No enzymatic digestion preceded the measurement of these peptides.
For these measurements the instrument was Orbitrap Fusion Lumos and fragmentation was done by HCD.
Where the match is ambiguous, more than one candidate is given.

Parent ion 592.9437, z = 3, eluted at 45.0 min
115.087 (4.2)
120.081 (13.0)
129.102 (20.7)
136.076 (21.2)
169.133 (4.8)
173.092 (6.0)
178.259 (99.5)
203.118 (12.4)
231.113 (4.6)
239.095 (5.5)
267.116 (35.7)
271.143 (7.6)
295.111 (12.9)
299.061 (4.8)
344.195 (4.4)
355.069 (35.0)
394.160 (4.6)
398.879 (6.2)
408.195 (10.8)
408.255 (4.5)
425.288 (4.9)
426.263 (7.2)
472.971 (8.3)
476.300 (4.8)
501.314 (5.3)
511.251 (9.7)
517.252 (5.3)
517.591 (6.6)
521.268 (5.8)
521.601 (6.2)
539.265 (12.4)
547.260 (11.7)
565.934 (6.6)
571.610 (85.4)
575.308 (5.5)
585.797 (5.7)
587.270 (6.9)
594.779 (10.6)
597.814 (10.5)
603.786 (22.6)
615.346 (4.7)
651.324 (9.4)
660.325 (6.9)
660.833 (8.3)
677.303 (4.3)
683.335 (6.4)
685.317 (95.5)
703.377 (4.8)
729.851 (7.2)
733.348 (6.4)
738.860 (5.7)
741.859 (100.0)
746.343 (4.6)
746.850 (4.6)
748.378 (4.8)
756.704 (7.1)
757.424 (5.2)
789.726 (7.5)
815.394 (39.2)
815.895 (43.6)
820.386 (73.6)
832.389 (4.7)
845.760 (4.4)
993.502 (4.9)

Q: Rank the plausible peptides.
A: M[Oxidation]FLYEYARRHPDY
Confidence in the match: 99%

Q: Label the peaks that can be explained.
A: 394.16 y3, 539.27 y8^2, 603.79 y9^2, 685.32 y10^2, 741.86 y11^2, 815.39 y12^2, 295.11 b2, 408.20 b3, 594.78 y9-H2O^2, 733.35 y11-NH3^2, 231.11 b2-CH4SO, 344.20 b3-CH4SO, 683.34 b10-H2O^2, 267.12 a2, 571.61 parent-CH4SO^3, 587.27 parent-NH3^3, 120.08 Imm-F, 136.08 Imm-Y, 815.90 y12^2 isotope

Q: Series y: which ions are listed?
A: y3, y8, y9, y10, y11 and y12.

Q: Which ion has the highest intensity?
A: m/z 741.859 is assigned as y11^2, that is, the last 11 residues (LYEYARRHPDY), charge 2+.

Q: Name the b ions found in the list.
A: b2 and b3.

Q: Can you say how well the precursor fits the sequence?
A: That is an error of +0.2 ppm, since the calculated m/z is 592.9436.